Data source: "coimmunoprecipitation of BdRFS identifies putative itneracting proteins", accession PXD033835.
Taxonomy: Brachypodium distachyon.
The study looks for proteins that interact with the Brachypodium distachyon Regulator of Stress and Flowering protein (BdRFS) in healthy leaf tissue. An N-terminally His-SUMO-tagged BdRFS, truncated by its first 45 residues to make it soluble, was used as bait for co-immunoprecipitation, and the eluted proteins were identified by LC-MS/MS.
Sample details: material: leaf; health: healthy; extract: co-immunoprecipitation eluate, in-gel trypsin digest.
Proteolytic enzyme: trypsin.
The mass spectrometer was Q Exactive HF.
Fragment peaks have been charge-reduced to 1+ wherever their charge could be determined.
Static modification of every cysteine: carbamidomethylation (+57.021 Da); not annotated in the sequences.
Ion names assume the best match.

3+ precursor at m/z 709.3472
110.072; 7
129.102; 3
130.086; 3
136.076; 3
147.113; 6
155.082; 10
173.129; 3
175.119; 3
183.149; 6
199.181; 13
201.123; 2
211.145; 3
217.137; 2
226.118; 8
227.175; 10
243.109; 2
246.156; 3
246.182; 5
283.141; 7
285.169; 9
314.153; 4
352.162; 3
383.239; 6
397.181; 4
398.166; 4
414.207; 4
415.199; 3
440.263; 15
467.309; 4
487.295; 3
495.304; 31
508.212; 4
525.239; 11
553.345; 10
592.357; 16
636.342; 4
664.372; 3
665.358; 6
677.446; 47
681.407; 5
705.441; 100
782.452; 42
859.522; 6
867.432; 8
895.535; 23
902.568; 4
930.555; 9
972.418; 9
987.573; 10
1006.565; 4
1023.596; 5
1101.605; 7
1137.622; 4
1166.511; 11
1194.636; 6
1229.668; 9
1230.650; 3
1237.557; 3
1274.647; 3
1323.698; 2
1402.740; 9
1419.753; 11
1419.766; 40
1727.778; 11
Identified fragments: 175.119 = y1; 246.156 = y2; 487.295 = y5; 1166.511 = y10; 1237.557 = y11; 1727.778 = y16; 227.175 = b2; 285.169 = y3-H2O; 199.181 = a2; 110.072 = Imm-H
Leading candidate: ILATPGAHQAPCCFDALGAR
Est. probability: 90%
Other candidates: none close
PTMs: only the fixed ones
Precursor mass error: +0.0 ppm
Share of listed intensity explained: 12%
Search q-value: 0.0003
Protein: Isocitrate lyase (LOC100833450, I1IX27)
Residues: 30-49
Residues whose order the peaks leave open: A3-T4, P5-Q9, P11-D15, A16-G18